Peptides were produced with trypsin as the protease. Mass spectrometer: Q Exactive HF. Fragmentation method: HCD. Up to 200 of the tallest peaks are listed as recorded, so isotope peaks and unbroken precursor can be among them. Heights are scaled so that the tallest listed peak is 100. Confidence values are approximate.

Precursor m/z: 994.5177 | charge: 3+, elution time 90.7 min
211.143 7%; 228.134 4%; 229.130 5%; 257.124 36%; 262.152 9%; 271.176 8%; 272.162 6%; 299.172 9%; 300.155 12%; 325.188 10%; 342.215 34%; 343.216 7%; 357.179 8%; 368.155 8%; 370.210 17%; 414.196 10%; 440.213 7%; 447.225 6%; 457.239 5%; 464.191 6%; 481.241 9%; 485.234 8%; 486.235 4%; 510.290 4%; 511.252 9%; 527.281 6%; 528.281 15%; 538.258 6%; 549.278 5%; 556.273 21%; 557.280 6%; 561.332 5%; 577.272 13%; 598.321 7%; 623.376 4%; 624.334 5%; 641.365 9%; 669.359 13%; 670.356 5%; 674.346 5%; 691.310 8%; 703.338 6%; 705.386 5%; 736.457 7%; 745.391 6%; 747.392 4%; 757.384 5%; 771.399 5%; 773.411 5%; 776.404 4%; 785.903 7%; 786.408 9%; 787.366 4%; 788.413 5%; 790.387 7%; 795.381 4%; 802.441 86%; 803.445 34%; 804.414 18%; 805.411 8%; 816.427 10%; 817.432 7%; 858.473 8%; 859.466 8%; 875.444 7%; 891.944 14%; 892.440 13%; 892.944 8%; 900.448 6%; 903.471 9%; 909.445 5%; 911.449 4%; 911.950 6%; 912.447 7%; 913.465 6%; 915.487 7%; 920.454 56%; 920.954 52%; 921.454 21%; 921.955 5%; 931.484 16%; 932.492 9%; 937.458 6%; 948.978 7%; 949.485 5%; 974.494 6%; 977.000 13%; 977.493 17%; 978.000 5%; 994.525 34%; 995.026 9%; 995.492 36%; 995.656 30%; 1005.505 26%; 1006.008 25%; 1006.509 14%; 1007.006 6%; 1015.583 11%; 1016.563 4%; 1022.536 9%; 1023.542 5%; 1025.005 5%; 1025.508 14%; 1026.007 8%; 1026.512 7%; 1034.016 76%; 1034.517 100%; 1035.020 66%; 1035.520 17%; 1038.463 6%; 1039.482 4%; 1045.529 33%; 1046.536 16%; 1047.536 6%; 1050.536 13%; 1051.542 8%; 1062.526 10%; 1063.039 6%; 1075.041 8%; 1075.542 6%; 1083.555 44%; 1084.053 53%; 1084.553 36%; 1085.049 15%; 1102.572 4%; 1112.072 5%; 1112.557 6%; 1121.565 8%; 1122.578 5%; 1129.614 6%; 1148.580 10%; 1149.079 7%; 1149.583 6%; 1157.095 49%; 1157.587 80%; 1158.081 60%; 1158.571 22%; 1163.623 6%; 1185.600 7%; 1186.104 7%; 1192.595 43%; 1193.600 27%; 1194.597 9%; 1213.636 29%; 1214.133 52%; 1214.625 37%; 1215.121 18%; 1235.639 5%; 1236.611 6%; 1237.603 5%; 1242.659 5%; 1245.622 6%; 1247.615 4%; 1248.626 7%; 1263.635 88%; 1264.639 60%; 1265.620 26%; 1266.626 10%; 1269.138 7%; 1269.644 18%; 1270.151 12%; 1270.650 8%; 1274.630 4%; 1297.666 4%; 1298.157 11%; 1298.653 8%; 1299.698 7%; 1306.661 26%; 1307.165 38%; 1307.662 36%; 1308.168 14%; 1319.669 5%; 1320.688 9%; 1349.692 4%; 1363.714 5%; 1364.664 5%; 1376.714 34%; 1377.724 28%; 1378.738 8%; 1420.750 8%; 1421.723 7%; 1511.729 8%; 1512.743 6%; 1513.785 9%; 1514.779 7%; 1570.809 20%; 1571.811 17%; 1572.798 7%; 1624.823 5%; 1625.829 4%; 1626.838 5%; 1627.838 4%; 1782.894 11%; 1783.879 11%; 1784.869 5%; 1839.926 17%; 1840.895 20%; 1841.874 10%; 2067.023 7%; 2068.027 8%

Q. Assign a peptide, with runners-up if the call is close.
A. AAGGIE[Carbamidomethyl]LFVGGIGPDGHIAFNEPGSSLVSR (90%)

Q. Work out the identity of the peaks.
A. 262.152 y2 | 561.332 y5 | 705.386 y7 | 802.441 y8 | 931.484 y9 | 1045.529 y10 | 1192.595 y11 | 1263.635 y12 | 1376.714 y13 | 1513.785 y14 | 757.384 y14++ | 1570.809 y15 | 785.903 y15++ | 1782.894 y17 | 891.944 y17++ | 1839.926 y18 | 920.454 y18++ | 977.000 y19++ | 1005.505 y20++ | 2067.023 y21 | 1034.016 y21++ | 1083.555 y22++ | 1157.095 y23++ | 1213.636 y24++ | 1306.661 y25++ | 257.124 b4 | 370.210 b5 | 556.273 b6 | 669.359 b7 | 816.427 b8 | 915.487 b9 | 272.162 y5-H2O++ | 913.465 y9-H2O | 457.239 y9-H2O++ | 1245.622 y12-H2O | 911.449 y18-H2O++ | 911.950 y18-NH3++ | 1025.005 y21-H2O++ | 1025.508 y21-NH3++ | 1075.041 y22-NH3++ | 1148.580 y23-NH3++ | 1297.666 y25-H2O++ | 1298.157 y25-NH3++ | 538.258 b6-H2O | 229.130 a4 | 342.215 a5 | 528.281 a6 | 641.365 a7 | 228.134 GGI internal | 299.172 AGGI internal | 300.155 IE[Carbamidomethyl] internal | 325.188 GIGP internal | 357.179 GIE[Carbamidomethyl] internal | 414.196 GGIE[Carbamidomethyl] internal | 447.225 E[Carbamidomethyl]LF internal | 343.216 a5 M+1 | 557.280 b6 M+1 | 786.408 y15++ M+1 | 803.445 y8 M+1 | 817.432 b8 M+1 | 892.440 y17++ M+1 | 892.944 y17++ M+2 | 912.447 y18-NH3++ M+1 | 920.954 y18++ M+1 | 921.454 y18++ M+2 | 921.955 y18++ M+3 | 932.492 y9 M+1 | 977.493 y19++ M+1 | 978.000 y19++ M+2 | 1006.008 y20++ M+1 | 1006.509 y20++ M+2 | 1007.006 y20++ M+3 | 1026.007 y21-NH3++ M+1 | 1026.512 y21-NH3++ M+2 | 1034.517 y21++ M+1 | 1035.020 y21++ M+2 | 1035.520 y21++ M+3 | 1046.536 y10 M+1 | 1047.536 y10 M+2 | 1075.542 y22-NH3++ M+1 | 1084.053 y22++ M+1 | 1084.553 y22++ M+2 | 1085.049 y22++ M+3 | 1149.079 y23-NH3++ M+1 | 1149.583 y23-NH3++ M+2 | 1157.587 y23++ M+1 | 1158.081 y23++ M+2 | 1193.600 y11 M+1 | 1194.597 y11 M+2 | 1214.133 y24++ M+1 | 1214.625 y24++ M+2 | 1215.121 y24++ M+3 | 1264.639 y12 M+1 | 1298.653 y25-NH3++ M+1 | 1307.165 y25++ M+1 | 1307.662 y25++ M+2 | 1308.168 y25++ M+3 | 1377.724 y13 M+1 | 1378.738 y13 M+2 | 1514.779 y14 M+1 | 1571.811 y15 M+1 | 2068.027 y21 M+1

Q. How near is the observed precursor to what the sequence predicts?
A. The m/z should be 994.5087 in theory, so the error is +9.0 ppm.

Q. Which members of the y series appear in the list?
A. y2, y5, y7, y8, y9, y10, y11, y12, y13, y14, y15, y17, y18, y19, y20, y21, y22, y23, y24 and y25.